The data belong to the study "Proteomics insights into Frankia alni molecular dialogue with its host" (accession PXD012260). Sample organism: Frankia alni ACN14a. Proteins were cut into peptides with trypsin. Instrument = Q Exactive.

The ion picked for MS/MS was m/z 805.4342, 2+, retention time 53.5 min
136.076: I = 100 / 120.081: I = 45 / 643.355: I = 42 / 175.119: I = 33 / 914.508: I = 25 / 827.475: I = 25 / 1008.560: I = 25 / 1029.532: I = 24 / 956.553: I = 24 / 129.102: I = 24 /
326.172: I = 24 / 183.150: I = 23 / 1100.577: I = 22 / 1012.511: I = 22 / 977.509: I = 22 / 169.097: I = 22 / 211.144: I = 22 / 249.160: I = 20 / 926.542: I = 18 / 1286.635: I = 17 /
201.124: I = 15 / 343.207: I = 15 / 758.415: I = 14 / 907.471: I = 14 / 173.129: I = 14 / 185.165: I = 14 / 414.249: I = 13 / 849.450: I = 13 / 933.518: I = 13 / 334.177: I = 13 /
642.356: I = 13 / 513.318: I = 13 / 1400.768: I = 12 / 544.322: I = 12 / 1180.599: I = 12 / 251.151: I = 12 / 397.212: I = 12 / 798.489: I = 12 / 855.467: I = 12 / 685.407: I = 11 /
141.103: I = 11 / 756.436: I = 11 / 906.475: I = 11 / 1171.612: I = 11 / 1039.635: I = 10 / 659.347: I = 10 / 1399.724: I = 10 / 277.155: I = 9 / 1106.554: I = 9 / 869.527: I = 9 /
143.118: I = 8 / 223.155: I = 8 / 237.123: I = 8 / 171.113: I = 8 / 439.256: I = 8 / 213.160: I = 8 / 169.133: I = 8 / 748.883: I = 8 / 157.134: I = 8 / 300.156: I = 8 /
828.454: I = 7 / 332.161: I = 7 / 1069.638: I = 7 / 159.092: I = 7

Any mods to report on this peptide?
Negative.

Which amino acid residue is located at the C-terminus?
That is arginine (R).

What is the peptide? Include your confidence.
LPLDAADGVVDVAAGAR, probability 99%

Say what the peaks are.
| m/z | ion |
|---|---|
| 175.12 | y1 |
| 544.32 | y6 |
| 659.35 | y7 |
| 758.42 | y8 |
| 914.51 | y10 |
| 1029.53 | y11 |
| 1100.58 | y12 |
| 1171.61 | y13 |
| 1286.64 | y14 |
| 1399.72 | y15 |
| 748.88 | y16²⁺ |
| 211.14 | b2 |
| 439.26 | b4 |
| 1012.51 | y11-NH3 |
| 933.52 | b10-H2O |
| 183.15 | a2 |
| 300.16 | internal LDA |
| 326.17 | internal PLD |
| 397.21 | internal PLDA |
Probable second peptide in the scan: SLADGQLVALPGGGSLR [z=2] - b2 201.12, y7 643.36, y8 756.44, y9 827.48, y10 926.54, y11 1039.64